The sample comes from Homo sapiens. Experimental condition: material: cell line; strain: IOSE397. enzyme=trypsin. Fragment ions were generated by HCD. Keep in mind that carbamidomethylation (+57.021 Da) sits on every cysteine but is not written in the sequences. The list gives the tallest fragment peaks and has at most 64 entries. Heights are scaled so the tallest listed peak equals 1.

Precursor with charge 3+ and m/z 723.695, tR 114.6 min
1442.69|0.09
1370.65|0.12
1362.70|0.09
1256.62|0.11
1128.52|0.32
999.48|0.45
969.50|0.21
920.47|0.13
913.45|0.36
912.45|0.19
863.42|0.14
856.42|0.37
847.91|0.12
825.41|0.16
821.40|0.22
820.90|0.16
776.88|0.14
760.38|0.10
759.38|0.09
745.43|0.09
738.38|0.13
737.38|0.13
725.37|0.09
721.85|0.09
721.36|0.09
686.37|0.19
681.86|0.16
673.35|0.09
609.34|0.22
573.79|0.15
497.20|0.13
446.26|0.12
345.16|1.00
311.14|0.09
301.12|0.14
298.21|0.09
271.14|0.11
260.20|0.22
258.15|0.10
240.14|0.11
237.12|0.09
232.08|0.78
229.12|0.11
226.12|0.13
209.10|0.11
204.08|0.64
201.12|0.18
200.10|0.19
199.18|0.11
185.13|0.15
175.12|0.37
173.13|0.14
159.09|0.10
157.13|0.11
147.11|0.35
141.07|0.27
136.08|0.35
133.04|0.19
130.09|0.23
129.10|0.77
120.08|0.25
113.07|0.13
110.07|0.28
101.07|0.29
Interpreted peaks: y1 175.12, y5 609.34, y6 738.38, y7 825.41, y8 912.45, y9 999.48, y10 1128.52, y11 1256.62, y12 1370.65, y13(2+) 721.36, y15(2+) 820.90, y16(2+) 856.42, y18(2+) 969.50, b2 232.08, b3 345.16, b9 913.45, y14-NH3(2+) 776.88, y16-NH3(2+) 847.91, a1 133.04, a2 204.08, int(AL-CO) 157.13, int(IS-CO) 173.13, int(AL) 185.13, int(AQ) 200.10, int(IS) 201.12, int(KE-H2O) 240.14, int(KE) 258.15, int(AAQ) 271.14, int(ALL) 298.21, immonium Q 101.07, immonium F 120.08, y15(2+)+i 821.40
Candidates:
#1 CALLAAQANKESSSESFISR (very high)
Mods: only the fixed ones | Molecular formula: C90H149N27O33S | Calculated mass: 2168.0532 Da | Backbone bonds with an ion: 14 of 19 | Source protein: Rabankyrin-5 (ANKFY1, Q9P2R3) | Organism: Homo sapiens